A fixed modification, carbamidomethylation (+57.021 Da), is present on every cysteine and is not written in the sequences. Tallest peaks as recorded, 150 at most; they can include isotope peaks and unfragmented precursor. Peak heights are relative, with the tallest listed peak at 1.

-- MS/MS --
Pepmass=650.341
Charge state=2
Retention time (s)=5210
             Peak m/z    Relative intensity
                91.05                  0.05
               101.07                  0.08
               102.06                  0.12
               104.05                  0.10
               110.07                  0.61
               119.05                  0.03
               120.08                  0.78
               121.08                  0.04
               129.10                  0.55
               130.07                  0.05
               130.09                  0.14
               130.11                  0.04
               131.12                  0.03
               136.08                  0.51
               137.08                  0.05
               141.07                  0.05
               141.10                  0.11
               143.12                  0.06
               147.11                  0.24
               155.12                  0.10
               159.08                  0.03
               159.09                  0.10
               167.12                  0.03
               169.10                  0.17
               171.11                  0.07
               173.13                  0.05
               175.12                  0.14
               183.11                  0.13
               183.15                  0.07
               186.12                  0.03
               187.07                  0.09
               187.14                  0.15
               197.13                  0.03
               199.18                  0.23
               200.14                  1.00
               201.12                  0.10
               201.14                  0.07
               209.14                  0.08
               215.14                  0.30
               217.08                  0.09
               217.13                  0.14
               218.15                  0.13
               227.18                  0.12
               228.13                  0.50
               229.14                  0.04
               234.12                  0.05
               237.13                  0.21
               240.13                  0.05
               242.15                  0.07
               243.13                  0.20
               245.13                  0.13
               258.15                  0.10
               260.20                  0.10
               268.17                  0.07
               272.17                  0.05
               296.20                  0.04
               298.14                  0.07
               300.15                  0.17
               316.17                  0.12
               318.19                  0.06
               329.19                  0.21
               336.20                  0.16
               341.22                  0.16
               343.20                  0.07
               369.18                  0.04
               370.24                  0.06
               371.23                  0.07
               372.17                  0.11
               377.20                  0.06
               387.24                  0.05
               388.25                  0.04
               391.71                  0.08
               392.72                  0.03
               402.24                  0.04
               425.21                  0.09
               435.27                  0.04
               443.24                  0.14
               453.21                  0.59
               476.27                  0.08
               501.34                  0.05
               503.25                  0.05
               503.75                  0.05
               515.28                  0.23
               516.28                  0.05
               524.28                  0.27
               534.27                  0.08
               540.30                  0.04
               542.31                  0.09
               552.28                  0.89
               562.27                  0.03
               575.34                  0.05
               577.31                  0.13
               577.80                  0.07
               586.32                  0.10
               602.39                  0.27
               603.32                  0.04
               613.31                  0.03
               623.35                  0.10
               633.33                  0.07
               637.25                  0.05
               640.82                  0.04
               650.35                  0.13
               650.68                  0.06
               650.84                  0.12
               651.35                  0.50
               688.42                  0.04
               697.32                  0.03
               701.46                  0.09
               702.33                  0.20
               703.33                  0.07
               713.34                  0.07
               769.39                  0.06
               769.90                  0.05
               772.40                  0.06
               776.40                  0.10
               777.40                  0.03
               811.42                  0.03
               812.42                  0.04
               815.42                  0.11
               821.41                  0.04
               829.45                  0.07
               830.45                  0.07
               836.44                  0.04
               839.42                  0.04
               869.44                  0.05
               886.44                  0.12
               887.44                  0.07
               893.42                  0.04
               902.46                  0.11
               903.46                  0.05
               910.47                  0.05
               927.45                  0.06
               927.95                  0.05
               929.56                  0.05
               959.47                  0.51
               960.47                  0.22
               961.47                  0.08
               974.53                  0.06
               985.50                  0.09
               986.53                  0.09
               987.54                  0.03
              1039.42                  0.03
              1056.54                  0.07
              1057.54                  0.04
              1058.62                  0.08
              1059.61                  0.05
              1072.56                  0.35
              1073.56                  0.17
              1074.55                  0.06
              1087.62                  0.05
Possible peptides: {"NILGSLCVNPGR": "high"}
Modified residues: only the fixed ones
Elemental formula: C54H94N18O17S
Theoretical neutral mass: 1298.6765 Da
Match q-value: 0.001
Protein's organism: Nematostella vectensis
Peak identities: 175.12 y1+, 200.14 a2+, 201.14 a2+ isotope, 228.13 b2+, 229.14 b2+ isotope, 240.13 internal LGS-H2O, 258.15 internal LGS, 329.19 y3+, 341.22 b3+, 371.23 internal ILGS, 443.24 y4+, 542.31 y5+, 702.33 y6+, 703.33 y6+ isotope, 815.42 y7+, 902.46 y8+, 903.46 y8+ isotope, 959.47 y9+, 960.47 y9+ isotope, 961.47 y9+ 2nd isotope, 1072.56 y10+, 1073.56 y10+ isotope

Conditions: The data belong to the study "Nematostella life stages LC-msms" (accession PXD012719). The sample comes from Nematostella vectensis. The digestion used trypsin. Fragmentation was carried out by HCD, with Q Exactive as the instrument.